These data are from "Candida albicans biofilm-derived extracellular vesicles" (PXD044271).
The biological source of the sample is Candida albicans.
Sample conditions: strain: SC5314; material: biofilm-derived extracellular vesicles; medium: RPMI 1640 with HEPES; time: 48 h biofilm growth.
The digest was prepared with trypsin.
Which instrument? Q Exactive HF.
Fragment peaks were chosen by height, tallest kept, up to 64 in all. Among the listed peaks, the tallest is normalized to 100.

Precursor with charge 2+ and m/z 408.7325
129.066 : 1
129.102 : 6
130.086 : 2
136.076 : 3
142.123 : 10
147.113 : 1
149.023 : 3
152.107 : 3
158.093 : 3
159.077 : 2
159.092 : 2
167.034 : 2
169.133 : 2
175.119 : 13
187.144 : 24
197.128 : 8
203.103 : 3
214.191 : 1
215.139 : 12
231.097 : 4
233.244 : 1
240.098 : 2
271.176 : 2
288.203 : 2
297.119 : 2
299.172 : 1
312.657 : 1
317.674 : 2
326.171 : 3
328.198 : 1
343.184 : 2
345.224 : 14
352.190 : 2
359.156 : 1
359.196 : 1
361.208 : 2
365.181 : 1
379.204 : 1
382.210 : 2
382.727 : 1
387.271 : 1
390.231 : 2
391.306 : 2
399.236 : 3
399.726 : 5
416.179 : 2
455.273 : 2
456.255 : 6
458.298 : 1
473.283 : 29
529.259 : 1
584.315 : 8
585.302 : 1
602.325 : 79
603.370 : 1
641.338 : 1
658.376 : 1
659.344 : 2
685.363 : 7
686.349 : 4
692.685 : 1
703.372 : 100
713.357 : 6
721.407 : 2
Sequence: ITEQGIR
Assignment confidence: almost certain
Modified residues: none
Error: +0.4 ppm
Share of listed intensity explained: 81%
Cleavages seen: 6 of 6
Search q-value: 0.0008
Residues whose order the peaks leave open: none
Peak labels: {"y6": 703.372, "y5": 602.325, "y4": 473.283, "a2": 187.144, "y3": 345.224, "y1": 175.119, "b2": 215.139, "y5-H2O": 584.315, "b2-H2O": 197.128, "y6-H2O": 685.363, "y4-NH3": 456.255, "precursor-H2O++": 399.726, "internal TE": 231.097, "y6-NH3": 686.349, "y1-NH3": 158.093, "internal TE-CO": 203.103, "b3-H2O": 326.171, "y4-H2O": 455.273, "y6++": 352.190, "y2": 288.203, "y6-H2O++": 343.184, "y2-NH3": 271.176, "internal TEQG": 416.179, "y3-NH3": 328.198, "internal TEQ": 359.156, "internal QGI": 299.172, "y5-NH3": 585.302, "b5": 529.259}